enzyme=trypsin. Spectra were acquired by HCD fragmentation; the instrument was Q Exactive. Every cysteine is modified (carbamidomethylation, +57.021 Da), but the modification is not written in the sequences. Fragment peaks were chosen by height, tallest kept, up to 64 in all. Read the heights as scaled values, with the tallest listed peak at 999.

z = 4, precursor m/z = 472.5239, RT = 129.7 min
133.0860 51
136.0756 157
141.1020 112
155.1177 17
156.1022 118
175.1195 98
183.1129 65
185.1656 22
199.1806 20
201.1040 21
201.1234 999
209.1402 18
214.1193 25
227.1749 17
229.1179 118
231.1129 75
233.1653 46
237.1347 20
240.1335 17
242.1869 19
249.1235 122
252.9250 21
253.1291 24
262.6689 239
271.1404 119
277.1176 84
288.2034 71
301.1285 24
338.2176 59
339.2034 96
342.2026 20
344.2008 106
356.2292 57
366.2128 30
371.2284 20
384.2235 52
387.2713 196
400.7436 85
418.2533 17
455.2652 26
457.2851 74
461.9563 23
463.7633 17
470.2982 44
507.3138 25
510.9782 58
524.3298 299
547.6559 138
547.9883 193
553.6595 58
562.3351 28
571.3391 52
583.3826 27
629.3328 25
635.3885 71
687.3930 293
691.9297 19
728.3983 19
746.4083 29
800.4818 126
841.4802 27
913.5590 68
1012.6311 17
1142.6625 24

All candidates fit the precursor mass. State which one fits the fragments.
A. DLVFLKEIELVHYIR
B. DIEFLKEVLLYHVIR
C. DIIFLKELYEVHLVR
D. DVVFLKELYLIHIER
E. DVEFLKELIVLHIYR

DIEFLKEVLLYHVIR (B). In terms of matched b and y ions, the counts are 8 for A, 19 for B, 7 for C, 1 for D and 5 for E.

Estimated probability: 0.99
Explained peaks: 175.1195 (y1); 288.2034 (y2); 387.2713 (y3); 524.3298 (y4); 262.6689 (y4^2+); 687.3930 (y5); 344.2008 (y5^2+); 800.4818 (y6); 400.7436 (y6^2+); 913.5590 (y7); 457.2851 (y7^2+); 1012.6311 (y8); 338.2176 (y8^3+); 571.3391 (y9^2+); 635.3885 (y10^2+); 691.9297 (y11^2+); 553.6595 (y13^3+); 229.1179 (b2); 746.4083 (b6); 562.3351 (y9-18^2+); 728.3983 (b6-18); 201.1234 (a2); 199.1806 (internal LL-28); 209.1402 (internal HV-28); 227.1749 (internal LL); 237.1347 (internal HV); 242.1869 (internal LK); 249.1235 (internal EF-28); 277.1176 (internal EF); 301.1285 (internal YH); 342.2026 (internal EVL); 371.2284 (internal LKE); 470.2982 (internal LKEV); 136.0756 (immonium Y)